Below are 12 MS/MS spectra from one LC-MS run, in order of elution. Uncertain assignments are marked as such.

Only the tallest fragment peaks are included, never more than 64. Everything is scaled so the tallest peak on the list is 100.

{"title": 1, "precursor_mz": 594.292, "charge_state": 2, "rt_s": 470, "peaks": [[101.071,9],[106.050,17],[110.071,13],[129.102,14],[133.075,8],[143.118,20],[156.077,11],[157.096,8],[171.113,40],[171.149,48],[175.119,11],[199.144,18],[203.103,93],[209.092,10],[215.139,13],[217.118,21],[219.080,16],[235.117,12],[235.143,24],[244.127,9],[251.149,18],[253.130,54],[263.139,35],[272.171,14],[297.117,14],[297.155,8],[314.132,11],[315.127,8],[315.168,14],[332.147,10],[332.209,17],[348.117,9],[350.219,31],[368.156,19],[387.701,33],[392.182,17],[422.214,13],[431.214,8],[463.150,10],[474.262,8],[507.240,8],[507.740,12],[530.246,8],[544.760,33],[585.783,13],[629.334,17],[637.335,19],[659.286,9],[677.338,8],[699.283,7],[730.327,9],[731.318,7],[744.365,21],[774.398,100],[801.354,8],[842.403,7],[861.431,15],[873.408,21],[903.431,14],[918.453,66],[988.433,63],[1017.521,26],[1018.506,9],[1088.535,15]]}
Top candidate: VGQEHYEVAR (confident)
Formula: C51H78N16O17
Backbone bonds with an ion: 7 of 9
Peak assignments:
y1: 175.12
y4: 474.26
y5: 637.34
y6: 774.40
y6++: 387.70
y7: 903.43
y9++: 544.76
b2: 157.10
b9++: 507.24
y8-NH3++: 507.74
a2: 129.10
p-NH3++: 585.78
int. YEV: 392.18
imm(Q): 101.07
imm(H): 110.07

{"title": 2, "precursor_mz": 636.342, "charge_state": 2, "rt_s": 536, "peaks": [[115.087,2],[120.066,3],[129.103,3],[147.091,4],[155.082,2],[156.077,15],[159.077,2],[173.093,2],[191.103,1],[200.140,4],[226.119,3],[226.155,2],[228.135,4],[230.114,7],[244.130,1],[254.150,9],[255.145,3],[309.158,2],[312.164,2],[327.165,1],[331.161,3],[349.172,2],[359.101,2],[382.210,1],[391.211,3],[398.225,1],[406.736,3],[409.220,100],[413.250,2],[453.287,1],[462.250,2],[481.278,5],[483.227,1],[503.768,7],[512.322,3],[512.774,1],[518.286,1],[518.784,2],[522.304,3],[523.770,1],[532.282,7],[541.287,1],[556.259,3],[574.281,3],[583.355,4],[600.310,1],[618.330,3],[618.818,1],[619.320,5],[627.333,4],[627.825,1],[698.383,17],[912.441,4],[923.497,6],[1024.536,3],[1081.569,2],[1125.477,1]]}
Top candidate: KGNIVADPQTGAT (fairly confident)
Formula: C53H90N16O20
Backbone bonds with an ion: 9 of 12
Peak assignments:
y1: 120.07
y2: 191.10
y4: 349.17
y6: 574.28
b4: 413.25
b5: 512.32
b6: 583.36
b7: 698.38
b8++: 398.23
b9: 923.50
b9++: 462.25
b10: 1024.54
b10++: 512.77
b11: 1081.57
b11++: 541.29
y2-H2O: 173.09
y3-H2O: 230.11
y4-H2O: 331.16
b10-H2O++: 503.77
b11-H2O++: 532.28
p-H2O++: 627.33
p-NH3++: 627.83
int. PQT-H2O: 309.16
int. PQT: 327.17

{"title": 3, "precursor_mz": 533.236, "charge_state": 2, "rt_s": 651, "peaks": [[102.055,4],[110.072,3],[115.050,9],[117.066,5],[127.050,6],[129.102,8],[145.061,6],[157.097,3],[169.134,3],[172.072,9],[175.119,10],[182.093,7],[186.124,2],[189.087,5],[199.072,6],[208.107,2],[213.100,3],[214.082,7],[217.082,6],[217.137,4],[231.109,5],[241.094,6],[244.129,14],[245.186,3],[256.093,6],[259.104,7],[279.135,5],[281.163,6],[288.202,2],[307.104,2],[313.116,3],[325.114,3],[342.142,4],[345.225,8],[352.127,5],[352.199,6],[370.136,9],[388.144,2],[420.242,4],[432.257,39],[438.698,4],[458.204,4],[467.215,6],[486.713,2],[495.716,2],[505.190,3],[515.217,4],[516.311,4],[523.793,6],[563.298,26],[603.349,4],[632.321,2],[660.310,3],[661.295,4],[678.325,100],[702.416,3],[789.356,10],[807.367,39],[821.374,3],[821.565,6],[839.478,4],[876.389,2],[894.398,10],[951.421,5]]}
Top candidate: GGGSEN(deam)MSGLR (leaning); alternatively GGGSEN(deam)MSGIR (doubtful)
These differ only by I and L, which have the same mass.
Peak assignments (top candidate):
y1: 175.12
y2: 288.20
y3: 345.23
y4: 432.26
y5: 563.30
y6: 678.33
y7: 807.37
y8: 894.40
y9: 951.42
b2: 115.05
b3: 172.07
b4: 259.10
b5: 388.14
y6-H2O: 660.31
y6-NH3: 661.30
y7-H2O: 789.36
y8-H2O: 876.39
y8-H2O++: 438.70
y10-H2O++: 495.72
b4-H2O: 241.09
b5-H2O: 370.14
a4: 231.11
int. GS-CO: 117.07
int. GS-H2O: 127.05
int. GS: 145.06
int. SE-CO: 189.09
int. SE-H2O: 199.07
int. SE: 217.08
imm(E): 102.06

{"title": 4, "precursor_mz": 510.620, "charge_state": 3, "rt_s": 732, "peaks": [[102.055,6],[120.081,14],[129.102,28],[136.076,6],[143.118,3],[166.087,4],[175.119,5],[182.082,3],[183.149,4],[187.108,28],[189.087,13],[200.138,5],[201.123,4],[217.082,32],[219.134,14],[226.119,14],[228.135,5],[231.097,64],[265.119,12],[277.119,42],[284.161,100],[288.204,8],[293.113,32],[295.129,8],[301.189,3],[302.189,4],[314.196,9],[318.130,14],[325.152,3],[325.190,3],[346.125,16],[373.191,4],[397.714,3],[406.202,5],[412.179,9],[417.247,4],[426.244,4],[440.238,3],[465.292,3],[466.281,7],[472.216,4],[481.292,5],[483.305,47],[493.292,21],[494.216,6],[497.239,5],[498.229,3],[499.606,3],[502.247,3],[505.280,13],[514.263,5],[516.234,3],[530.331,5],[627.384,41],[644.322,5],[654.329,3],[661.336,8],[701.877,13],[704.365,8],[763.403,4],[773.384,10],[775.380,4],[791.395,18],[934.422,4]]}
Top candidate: KGEQAFNKPIELR (fairly confident)
Formula: C68H112N20O20
Backbone bonds with an ion: 8 of 12
Peak assignments:
y1: 175.12
y2: 288.20
y3: 417.25
y4: 530.33
y5: 627.38
y5++: 314.20
b5: 514.26
b6: 661.34
b7: 775.38
b5-NH3: 497.24
imm(E): 102.06
imm(F): 120.08

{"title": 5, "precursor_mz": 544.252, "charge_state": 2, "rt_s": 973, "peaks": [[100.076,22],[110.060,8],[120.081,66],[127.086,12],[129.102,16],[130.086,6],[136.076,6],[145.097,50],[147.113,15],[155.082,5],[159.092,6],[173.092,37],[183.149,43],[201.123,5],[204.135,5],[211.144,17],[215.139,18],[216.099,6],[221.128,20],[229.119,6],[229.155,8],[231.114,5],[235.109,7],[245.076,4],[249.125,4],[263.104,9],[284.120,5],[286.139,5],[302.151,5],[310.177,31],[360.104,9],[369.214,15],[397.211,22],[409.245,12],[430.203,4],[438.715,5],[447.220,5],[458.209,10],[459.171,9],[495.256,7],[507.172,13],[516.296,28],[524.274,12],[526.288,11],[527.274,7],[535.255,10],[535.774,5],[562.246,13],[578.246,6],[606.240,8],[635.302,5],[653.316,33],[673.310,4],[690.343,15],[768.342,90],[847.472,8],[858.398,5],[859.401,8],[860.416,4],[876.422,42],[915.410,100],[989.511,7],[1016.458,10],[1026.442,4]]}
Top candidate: ATFDEDVYK (confident)
Formula: C49H70N10O18
Backbone bonds with an ion: 8 of 8
Peak assignments:
y1: 147.11
y2: 310.18
y3: 409.25
y4: 524.27
y5: 653.32
y6: 768.34
y7: 915.41
y7++: 458.21
y8: 1016.46
b2: 173.09
y1-H2O: 129.10
y1-NH3: 130.09
y5-H2O: 635.30
b2-H2O: 155.08
b3-H2O: 302.15
a2: 145.10
int. TF-CO: 221.13
int. TF-H2O: 231.11
int. FD-CO: 235.11
int. DE: 245.08
int. TF: 249.13
int. FD: 263.10
int. DED: 360.10
int. DEDV: 459.17
int. FDED: 507.17
imm(F): 120.08
imm(Y): 136.08

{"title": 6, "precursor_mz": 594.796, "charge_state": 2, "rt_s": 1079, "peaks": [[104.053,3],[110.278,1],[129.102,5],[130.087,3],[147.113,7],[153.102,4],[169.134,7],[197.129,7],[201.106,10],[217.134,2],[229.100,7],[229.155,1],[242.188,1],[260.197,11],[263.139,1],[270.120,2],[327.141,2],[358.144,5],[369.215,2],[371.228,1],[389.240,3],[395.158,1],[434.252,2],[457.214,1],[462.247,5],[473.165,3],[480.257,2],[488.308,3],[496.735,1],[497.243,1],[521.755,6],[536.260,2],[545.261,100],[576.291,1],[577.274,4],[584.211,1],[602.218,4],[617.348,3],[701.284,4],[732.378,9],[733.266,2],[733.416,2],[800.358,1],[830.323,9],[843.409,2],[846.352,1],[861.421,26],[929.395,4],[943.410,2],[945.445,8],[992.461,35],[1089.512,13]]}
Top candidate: VPMEDEVEIK (confident)
Formula: C51H85N11O19S
Backbone bonds with an ion: 9 of 9
Peak assignments:
y1: 147.11
y2: 260.20
y3: 389.24
y4: 488.31
y5: 617.35
y6: 732.38
y7: 861.42
y8: 992.46
y8++: 496.74
y9: 1089.51
y9++: 545.26
b2: 197.13
b4: 457.21
b6: 701.28
b7: 800.36
b8: 929.40
y1-H2O: 129.10
y1-NH3: 130.09
y2-H2O: 242.19
y3-H2O: 371.23
y7-H2O: 843.41
y9-H2O++: 536.26
a2: 169.13
int. PM-CO: 201.11
int. PM: 229.10
int. PME: 358.14
int. PMEDE: 602.22
imm(M): 104.05

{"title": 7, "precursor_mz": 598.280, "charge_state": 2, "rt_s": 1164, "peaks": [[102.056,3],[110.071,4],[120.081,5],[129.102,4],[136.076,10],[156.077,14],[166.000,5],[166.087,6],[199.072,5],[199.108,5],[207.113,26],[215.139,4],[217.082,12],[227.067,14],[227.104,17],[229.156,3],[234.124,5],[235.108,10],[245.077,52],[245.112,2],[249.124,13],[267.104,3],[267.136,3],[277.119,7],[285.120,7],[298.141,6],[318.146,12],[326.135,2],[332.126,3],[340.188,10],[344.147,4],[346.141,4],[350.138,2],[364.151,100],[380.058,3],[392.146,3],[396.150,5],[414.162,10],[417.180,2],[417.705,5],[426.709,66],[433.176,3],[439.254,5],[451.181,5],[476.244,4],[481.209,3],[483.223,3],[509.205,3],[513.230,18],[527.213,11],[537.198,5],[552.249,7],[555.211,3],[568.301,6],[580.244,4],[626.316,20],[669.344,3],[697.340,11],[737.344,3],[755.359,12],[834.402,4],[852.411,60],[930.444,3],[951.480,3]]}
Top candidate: EDVPEIVEEH (confident)
Formula: C51H78N12O21
Backbone bonds with an ion: 8 of 9
Peak assignments:
y1: 156.08
y2: 285.12
y3: 414.16
y4: 513.23
y5: 626.32
y6: 755.36
y7: 852.41
y7++: 426.71
y8: 951.48
y8++: 476.24
b2: 245.08
b3: 344.15
y3-H2O: 396.15
y6-H2O: 737.34
y7-H2O: 834.40
y7-H2O++: 417.71
b2-H2O: 227.07
b3-H2O: 326.14
a1: 102.06
a2: 217.08
int. PE-CO: 199.11
int. PE: 227.10
int. PEI: 340.19
int. VPEI: 439.25
int. PEIVE: 568.30
int. PEIVEE: 697.34
imm(H): 110.07

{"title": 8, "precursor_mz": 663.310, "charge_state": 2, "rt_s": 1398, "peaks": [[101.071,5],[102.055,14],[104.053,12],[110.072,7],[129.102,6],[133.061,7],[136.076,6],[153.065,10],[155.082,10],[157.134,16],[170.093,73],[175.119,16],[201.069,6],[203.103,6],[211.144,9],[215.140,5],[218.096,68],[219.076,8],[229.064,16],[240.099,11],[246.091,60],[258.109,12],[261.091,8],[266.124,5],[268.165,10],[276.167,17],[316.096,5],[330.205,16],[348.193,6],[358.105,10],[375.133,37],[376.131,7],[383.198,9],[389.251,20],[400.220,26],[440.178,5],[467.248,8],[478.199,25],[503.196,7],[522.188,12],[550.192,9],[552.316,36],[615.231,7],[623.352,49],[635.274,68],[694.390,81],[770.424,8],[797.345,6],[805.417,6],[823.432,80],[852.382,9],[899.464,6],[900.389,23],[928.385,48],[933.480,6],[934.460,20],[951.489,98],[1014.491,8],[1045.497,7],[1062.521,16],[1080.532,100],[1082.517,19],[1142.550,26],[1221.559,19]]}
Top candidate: NMEQEAAYLTR (confident)
Formula: C55H88N16O20S
Backbone bonds with an ion: 9 of 10
Peak assignments:
y1: 175.12
y2: 276.17
y3: 389.25
y4: 552.32
y5: 623.35
y6: 694.39
y7: 823.43
y8: 951.49
y9: 1080.53
b2: 246.09
b3: 375.13
b4: 503.20
y7-H2O: 805.42
y8-H2O: 933.48
y8-NH3: 934.46
y8-H2O++: 467.25
y9-H2O: 1062.52
b2-NH3: 229.06
b3-NH3: 358.11
a2: 218.10
int. LT: 215.14
int. EQ-H2O: 240.10
int. EQ: 258.11
int. ME: 261.09
int. AYL: 348.19
imm(Q): 101.07
imm(E): 102.06
imm(M): 104.05
imm(Y): 136.08

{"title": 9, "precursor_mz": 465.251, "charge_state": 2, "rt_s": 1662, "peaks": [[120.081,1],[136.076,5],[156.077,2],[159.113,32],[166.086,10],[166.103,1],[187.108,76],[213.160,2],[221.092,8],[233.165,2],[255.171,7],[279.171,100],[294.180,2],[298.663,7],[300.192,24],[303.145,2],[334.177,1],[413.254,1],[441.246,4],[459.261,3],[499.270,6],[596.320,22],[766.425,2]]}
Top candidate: YGLPPVFH (confident)
Formula: C47H64N10O10
Backbone bonds with an ion: 6 of 7
Peak assignments:
y1: 156.08
y2: 303.15
y4: 499.27
y5: 596.32
y5++: 298.66
y7: 766.43
b2: 221.09
b3: 334.18
imm(F): 120.08
imm(Y): 136.08

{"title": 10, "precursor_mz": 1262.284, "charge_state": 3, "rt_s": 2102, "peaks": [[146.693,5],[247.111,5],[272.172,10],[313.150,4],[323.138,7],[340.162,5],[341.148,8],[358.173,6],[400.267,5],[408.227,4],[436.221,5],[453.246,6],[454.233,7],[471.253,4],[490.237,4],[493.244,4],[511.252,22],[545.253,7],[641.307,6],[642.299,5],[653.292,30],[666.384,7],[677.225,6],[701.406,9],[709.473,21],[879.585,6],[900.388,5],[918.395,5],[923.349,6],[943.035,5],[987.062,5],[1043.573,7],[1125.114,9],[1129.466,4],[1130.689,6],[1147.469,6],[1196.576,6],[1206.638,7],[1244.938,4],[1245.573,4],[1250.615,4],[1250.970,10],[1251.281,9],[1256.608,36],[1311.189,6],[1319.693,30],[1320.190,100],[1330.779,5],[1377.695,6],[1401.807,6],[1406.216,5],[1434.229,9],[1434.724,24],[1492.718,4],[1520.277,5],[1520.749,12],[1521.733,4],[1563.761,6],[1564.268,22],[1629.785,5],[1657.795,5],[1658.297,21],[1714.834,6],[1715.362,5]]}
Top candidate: unidentified

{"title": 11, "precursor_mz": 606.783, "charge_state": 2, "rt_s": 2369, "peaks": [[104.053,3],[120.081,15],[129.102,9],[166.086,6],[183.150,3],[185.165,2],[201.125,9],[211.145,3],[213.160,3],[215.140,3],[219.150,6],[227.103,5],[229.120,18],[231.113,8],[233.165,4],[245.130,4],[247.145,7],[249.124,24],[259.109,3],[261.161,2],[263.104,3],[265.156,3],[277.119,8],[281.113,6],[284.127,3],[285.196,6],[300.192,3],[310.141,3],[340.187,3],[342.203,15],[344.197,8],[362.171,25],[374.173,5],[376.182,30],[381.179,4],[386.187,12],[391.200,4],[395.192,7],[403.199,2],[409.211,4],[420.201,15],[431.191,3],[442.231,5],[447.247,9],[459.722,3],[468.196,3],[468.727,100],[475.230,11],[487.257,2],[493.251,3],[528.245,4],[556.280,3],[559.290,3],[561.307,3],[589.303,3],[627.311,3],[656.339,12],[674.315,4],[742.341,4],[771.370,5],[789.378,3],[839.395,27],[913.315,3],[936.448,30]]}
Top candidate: EFPPDAFKDF (confident)
Formula: C59H77N11O17
Backbone bonds with an ion: 8 of 9
Peak assignments:
y1: 166.09
y2: 281.11
y3: 409.21
y4: 556.28
y5: 627.31
y6: 742.34
y7: 839.40
y7++: 420.20
y8: 936.45
y8++: 468.73
b2: 277.12
b3: 374.17
y2-H2O: 263.10
y3-H2O: 391.20
y8-H2O++: 459.72
b2-H2O: 259.11
a2: 249.12
int. FP: 245.13
int. PPD: 310.14
int. PPDA: 381.18
int. PDAF: 431.19
int. PPDAF: 528.25
int. PDAFK: 559.29
int. PPDAFK: 656.34
int. PDAFKD: 674.32
imm(F): 120.08

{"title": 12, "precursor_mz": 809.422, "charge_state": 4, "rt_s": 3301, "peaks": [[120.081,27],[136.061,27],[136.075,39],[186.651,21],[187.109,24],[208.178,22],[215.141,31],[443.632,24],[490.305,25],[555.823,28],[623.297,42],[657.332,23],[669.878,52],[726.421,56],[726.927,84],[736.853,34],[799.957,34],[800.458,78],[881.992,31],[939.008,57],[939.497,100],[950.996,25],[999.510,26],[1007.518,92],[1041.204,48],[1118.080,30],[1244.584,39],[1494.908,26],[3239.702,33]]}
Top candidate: ITLGRDNTEEDIDYFLEVMPPIVERLR as its M+1 isotope (fairly confident)
Formula: C143H229N37O46S
Backbone bonds with an ion: 9 of 26
Peak assignments:
y8++: 490.31
y9++: 555.82
y11++: 669.88
y12++: 726.42
y13++: 799.96
y15++: 939.01
b2: 215.14
b11: 1244.58
b13++: 736.85
imm(F): 120.08
imm(Y): 136.08
y12++ isotope: 726.93
y13++ isotope: 800.46

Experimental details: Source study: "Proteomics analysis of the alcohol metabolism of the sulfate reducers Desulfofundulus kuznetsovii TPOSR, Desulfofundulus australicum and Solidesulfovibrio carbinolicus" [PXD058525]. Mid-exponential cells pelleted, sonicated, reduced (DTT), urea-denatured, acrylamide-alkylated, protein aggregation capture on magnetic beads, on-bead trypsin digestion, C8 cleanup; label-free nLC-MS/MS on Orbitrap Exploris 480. Cleaved with trypsin. How were the spectra acquired? On Orbitrap Exploris 480, using HCD.